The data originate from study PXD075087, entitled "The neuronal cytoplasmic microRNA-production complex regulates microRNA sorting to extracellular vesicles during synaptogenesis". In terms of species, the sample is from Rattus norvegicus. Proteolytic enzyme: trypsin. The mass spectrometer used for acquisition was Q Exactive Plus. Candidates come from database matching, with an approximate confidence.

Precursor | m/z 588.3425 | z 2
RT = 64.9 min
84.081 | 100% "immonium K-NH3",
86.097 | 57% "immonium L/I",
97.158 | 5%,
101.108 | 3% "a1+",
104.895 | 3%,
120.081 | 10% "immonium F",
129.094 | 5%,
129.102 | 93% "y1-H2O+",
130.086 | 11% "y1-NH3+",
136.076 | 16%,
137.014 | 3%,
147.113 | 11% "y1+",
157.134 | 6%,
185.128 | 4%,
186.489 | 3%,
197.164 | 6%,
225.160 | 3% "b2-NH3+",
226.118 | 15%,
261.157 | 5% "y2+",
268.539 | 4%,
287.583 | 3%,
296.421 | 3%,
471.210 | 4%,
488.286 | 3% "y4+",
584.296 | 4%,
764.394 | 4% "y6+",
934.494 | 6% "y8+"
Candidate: KLGIFENLNK (confidence 0.99)
Mods: none
Calculated mass: 1174.6710 Da
Precursor mass error: -0.5 ppm
Explained intensity: 78%
Neutral mass: 1174.670 Da